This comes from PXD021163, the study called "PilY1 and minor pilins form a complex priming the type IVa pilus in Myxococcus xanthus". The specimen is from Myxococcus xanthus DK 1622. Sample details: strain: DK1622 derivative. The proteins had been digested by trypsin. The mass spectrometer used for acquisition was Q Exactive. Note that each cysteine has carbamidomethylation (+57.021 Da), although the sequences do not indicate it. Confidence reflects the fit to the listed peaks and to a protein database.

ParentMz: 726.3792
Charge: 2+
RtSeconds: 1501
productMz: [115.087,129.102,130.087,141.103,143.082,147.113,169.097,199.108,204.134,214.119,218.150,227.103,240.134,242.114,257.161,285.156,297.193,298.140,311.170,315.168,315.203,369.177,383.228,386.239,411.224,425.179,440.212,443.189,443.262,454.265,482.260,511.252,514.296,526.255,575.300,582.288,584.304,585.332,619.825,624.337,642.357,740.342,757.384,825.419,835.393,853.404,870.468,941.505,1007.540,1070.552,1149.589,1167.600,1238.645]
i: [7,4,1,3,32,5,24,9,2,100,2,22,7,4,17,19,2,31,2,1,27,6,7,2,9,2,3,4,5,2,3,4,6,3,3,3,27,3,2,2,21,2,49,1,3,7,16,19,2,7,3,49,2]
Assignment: AAAAPEAIN(+0.98)GAAGAPAK (99%)
PTMs: deamidation on N9; Elemental formula: C62H102N18O22; Monoisotopic mass: 1450.7416 Da; Protein match: Uncharacterized protein (MXAN_5512, Q1D118); Location: 124-140; Neutral mass: 1450.744 Da
Assignments:
147.113 y1
218.150 y2
315.203 y3
386.239 y4
443.262 y5
514.296 y6
585.332 y7
642.357 y8
757.384 y9
870.468 y10
941.505 y11
1070.552 y12
1167.600 y13
584.304 y13 2+
1238.645 y14
619.825 y14 2+
143.082 b2
214.119 b3
285.156 b4
511.252 b6
582.288 b7
129.102 y1-H2O
130.087 y1-NH3
297.193 y3-H2O
1149.589 y13-H2O
575.300 y13-H2O 2+
115.087 a2
257.161 a4
141.103 internal AP-CO
169.097 internal AP
199.108 internal PE-CO
227.103 internal PE
240.134 internal AAP
298.140 internal APE
311.170 internal AAAP
369.177 internal AAPE
411.224 internal PEAI
526.255 internal PEAIN(+0.98)